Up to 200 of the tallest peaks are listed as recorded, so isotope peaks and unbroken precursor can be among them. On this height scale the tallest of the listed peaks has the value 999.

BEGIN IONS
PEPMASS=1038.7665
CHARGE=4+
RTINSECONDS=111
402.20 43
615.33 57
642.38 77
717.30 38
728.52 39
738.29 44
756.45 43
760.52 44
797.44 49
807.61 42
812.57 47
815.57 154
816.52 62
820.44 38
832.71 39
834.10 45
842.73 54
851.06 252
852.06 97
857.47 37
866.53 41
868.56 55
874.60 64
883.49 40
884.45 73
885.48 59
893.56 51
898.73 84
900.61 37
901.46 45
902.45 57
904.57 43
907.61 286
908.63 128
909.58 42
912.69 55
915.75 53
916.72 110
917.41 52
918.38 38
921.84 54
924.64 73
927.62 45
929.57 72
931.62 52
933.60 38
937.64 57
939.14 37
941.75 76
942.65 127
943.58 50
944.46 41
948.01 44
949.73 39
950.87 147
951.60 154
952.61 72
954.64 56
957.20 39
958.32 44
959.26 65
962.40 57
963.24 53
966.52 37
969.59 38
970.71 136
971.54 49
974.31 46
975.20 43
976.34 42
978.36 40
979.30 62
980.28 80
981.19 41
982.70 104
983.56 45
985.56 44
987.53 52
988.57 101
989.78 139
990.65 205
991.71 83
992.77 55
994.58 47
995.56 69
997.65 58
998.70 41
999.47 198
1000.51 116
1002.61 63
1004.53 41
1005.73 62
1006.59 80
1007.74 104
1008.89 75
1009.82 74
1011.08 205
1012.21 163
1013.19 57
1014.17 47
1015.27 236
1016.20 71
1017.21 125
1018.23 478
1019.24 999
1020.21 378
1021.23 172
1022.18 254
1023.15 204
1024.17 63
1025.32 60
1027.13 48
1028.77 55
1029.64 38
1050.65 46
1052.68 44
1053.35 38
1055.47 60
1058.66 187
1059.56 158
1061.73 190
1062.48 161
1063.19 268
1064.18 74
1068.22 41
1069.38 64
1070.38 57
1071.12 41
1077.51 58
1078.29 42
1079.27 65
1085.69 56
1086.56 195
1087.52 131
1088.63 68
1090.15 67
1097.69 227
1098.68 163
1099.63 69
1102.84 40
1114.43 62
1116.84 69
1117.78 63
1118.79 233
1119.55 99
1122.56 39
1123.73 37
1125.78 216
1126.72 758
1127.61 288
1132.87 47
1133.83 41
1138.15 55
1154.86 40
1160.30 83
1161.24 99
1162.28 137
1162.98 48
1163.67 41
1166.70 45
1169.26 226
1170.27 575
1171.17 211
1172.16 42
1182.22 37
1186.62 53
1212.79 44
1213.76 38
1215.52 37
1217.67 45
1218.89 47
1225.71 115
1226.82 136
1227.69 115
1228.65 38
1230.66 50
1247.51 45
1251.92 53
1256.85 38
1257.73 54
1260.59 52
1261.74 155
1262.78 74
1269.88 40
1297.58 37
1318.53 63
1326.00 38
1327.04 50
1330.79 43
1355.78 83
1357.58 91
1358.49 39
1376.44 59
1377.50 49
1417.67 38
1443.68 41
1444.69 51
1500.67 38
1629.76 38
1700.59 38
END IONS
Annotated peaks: 1019.24 is y17++; 1126.72 is y20++; 1170.27 is y21++; 1226.82 is y22++; 642.38 is b7; 756.45 is b8; 884.45 is b9; 999.47 is b10; 1086.56 is b11; 1443.68 is b14; 1500.67 is b15; 1629.76 is b16; 950.87 is b19++; 1015.27 is b21++; 1058.66 is b22++; 1161.24 is y21-H2O++; 970.71 is b20-H2O++; 990.65 is y16++ or y27+++; 1000.51 is b10 iso1; 1087.52 is b11 iso1
Peptide: LAVVSTANQDSPLM(ox)GEAISGASGYPILGLDVWEHAYYLK
Match probability: 90%
Could also be: none close
Calculated monoisotopic mass: 4151.0561 Da; Mass error: -4.6 ppm; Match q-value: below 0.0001

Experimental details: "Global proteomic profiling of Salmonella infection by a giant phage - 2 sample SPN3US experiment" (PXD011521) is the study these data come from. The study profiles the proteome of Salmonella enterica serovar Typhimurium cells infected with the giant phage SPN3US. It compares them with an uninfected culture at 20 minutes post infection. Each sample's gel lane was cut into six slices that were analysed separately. The proteins were cleaved with trypsin. Run on LTQ Orbitrap Velos. The fragment scans are low resolution (about ±0.5 m/z).